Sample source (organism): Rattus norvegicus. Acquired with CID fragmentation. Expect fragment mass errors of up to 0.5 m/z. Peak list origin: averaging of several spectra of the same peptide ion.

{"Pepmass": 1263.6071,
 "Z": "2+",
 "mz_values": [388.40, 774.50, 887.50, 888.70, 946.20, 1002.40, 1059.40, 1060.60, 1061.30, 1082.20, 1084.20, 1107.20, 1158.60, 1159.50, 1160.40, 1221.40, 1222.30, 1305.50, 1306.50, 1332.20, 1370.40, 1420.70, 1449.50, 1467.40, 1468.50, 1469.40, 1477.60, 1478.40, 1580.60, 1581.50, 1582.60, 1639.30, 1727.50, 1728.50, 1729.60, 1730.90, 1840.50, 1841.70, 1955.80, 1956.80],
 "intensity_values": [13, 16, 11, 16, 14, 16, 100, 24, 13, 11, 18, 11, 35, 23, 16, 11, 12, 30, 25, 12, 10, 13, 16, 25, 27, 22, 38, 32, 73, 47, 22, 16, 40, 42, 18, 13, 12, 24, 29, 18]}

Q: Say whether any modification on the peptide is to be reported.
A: No reportable modification.

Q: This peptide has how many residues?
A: Residues: 24.

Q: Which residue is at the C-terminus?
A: Lysine, K.

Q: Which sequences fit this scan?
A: {"ASDSPIDLFCGDFVGDISEAVIQK": 0.99}

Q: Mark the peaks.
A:
388.40,y3
774.50,y7
887.50,y8
946.20,b9
1002.40,y9
1059.40,y10
1060.60,y10 isotope
1158.60,y11
1159.50,y11 isotope
1221.40,b12
1305.50,y12
1306.50,y12 isotope
1420.70,y13
1449.50,b14-H2O
1467.40,b14
1468.50,b14 isotope
1477.60,y14
1478.40,y14 isotope
1580.60,y15
1581.50,y15 isotope
1639.30,b16
1727.50,y16
1728.50,y16 isotope
1840.50,y17
1955.80,y18
1956.80,y18 isotope